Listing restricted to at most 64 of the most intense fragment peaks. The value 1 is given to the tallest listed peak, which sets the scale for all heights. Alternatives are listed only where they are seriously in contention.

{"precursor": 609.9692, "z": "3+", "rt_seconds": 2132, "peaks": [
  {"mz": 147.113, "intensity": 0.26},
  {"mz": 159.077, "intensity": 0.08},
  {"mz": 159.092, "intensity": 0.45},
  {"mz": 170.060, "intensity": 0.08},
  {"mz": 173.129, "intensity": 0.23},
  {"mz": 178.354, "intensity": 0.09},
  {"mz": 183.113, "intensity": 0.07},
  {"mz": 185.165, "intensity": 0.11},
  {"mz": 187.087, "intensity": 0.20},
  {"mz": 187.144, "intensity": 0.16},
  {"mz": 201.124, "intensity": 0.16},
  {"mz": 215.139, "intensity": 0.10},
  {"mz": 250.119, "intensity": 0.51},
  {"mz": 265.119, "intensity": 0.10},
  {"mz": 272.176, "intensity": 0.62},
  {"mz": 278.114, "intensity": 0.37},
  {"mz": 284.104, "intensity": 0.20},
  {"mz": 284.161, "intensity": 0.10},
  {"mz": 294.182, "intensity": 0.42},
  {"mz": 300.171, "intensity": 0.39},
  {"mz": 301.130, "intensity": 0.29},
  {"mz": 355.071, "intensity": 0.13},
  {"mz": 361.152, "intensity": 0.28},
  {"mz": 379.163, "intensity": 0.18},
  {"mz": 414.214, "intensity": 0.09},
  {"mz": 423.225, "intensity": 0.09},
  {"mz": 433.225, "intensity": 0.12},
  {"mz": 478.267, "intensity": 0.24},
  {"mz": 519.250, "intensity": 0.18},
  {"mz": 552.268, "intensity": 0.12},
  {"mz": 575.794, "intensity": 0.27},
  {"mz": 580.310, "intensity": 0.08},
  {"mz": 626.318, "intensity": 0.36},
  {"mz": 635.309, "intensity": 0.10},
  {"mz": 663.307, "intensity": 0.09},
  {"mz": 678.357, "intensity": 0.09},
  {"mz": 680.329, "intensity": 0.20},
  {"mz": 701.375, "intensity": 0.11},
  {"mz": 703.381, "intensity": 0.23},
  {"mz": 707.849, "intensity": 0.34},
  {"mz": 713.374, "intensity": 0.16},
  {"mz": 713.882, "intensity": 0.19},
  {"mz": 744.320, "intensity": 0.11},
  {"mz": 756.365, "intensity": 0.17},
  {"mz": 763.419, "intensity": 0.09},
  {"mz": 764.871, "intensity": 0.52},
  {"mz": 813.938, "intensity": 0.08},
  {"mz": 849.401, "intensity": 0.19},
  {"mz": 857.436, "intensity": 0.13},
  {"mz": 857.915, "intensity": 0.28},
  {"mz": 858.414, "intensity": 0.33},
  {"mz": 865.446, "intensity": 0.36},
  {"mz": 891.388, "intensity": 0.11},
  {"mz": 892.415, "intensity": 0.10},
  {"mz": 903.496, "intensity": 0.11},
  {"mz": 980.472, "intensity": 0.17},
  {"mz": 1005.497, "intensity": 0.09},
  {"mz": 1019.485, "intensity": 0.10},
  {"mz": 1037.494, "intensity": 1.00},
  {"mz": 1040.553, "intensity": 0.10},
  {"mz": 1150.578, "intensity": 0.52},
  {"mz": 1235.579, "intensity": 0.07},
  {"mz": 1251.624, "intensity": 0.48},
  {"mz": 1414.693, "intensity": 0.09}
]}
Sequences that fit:
1. IWNYTLGDGKQEEFK, 99%
Calculated monoisotopic mass: 1826.8839 Da
Matched intensity: 74%
Bond coverage: 13 of 14
Order not fixed by the main ion series: G9-K10
Ion assignments: {"1037.494": "y(9)", "272.176": "a(2)", "764.871": "y(13)++", "1150.578": "y(10)", "250.119": "NY-CO internal", "1251.624": "y(11)", "159.092": "W immonium", "294.182": "y(2)", "300.171": "b(2)", "278.114": "NY internal", "865.446": "y(7)", "626.318": "y(11)++", "707.849": "y(12)++", "858.414": "y(14)++ 13C", "301.130": "WN internal", "361.152": "NYT-H2O internal", "857.915": "y(14)++", "575.794": "y(10)++", "147.113": "y(1)", "680.329": "y(5)", "849.401": "y(14)-NH3++", "519.250": "y(9)++", "379.163": "NYT internal", "980.472": "y(8)", "756.365": "y(13)-NH3++", "187.144": "TL-CO internal", "552.268": "y(4)", "433.225": "y(7)++", "215.139": "TL internal", "1019.485": "y(9)-H2O", "265.119": "YT internal", "414.214": "b(3)", "663.307": "y(5)-NH3", "423.225": "y(3)", "1414.693": "y(12)"}
Probably mixed in: LSTVASVQHSLPQPSFK/3 at m/z 609.33, with b(2) 201.124, y(4) 478.267, y(6) 703.381, y(8) 903.496, y(9) 1040.553

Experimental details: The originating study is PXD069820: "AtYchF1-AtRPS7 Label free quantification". Derived from Arabidopsis thaliana. Experimental condition: material: whole seedlings; time: 11 days old. The proteins underwent trypsin digestion. Acquisition details: instrument Orbitrap Fusion Lumos, fragmentation HCD.